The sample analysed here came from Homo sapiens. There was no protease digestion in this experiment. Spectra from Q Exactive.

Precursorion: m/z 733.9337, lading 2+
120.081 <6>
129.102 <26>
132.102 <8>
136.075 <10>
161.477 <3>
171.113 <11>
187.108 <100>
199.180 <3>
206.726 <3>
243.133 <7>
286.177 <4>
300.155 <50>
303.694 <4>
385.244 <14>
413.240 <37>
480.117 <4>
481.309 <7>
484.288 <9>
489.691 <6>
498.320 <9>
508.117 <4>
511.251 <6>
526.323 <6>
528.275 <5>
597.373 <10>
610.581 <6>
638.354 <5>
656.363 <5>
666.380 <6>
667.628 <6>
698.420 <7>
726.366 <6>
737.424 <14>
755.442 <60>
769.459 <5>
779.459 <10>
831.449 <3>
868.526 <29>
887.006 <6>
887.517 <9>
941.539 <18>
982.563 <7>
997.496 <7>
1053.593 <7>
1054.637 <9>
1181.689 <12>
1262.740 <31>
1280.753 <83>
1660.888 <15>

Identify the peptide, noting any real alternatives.
1) LGELIGTLNAAKVPA	99%

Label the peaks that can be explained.
b2+: 171.113
y2+: 187.108
internal-EL: 243.133
y3+: 286.177
b3+: 300.155
a4+: 385.244
b4+: 413.240
b5+: 526.323
b7-H2O+: 666.380
b8-H2O+: 779.459
y10+: 941.539
b10+: 982.563
b11+: 1053.593
b12+: 1181.689
b13-H2O+: 1262.740
b13+: 1280.753

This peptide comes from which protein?
Triosephosphate isomerase (TPI1, P60174), residues 22 to 36.

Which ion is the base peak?
m/z 187.108 is y2+: the last 2 residues (PA), charge 1+.